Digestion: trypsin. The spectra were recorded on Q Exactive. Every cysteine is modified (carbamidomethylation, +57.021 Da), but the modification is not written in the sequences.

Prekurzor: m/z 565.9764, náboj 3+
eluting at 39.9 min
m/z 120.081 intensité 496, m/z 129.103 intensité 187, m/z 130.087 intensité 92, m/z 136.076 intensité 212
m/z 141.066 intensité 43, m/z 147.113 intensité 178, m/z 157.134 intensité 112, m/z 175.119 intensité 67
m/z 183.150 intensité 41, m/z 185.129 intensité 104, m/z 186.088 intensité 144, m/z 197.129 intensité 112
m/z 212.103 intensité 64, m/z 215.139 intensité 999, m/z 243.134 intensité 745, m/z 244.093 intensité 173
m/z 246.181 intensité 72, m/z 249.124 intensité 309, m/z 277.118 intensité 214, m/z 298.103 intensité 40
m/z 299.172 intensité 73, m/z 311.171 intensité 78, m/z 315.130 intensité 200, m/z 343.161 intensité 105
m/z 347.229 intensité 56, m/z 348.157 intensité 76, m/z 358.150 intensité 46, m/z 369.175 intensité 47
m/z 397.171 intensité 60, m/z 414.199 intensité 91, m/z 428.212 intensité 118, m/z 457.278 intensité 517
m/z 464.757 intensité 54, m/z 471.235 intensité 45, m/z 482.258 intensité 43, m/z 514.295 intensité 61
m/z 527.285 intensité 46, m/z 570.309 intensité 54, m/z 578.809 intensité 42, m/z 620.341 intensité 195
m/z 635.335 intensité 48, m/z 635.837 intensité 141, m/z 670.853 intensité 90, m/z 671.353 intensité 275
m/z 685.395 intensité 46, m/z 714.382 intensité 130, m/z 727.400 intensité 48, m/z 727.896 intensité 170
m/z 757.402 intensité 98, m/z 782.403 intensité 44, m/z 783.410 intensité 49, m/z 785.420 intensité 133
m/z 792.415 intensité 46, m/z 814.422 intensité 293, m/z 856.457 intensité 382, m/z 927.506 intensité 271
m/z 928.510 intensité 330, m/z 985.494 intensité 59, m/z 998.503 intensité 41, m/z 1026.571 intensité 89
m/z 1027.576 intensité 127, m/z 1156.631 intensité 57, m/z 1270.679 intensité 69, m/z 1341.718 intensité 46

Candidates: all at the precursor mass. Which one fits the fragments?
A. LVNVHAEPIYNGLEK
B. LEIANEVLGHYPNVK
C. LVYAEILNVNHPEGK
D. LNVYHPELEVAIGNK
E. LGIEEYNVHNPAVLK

B, sequence LEIANEVLGHYPNVK. Matches (b and y ions) = 2 for A, 12 for B, 1 for C, 1 for D and 1 for E.

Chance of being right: 99%
Peaks accounted for: 147.113 [y1], 246.181 [y2], 457.278 [y4], 620.341 [y5], 757.402 [y6], 814.422 [y7], 927.506 [y8], 1026.571 [y9], 635.335 [y11 2+], 670.853 [y12 2+], 727.400 [y13 2+], 243.134 [b2], 129.103 [y1-H2O], 130.087 [y1-NH3], 783.410 [y14-NH3 2+], 215.139 [a2], 157.134 [int(IA-CO)], 185.129 [int(IA)], 186.088 [int(AN)], 212.103 [int(PN)], 244.093 [int(NE)], 299.172 [int(IAN)], 311.171 [int(PNV)], 315.130 [int(ANE)], 343.161 [int(NEV)], 358.150 [int(GHY)], 414.199 [int(ANEV)], 428.212 [int(EIAN)], 471.235 [int(LGHY)], 136.076 [imm. Y]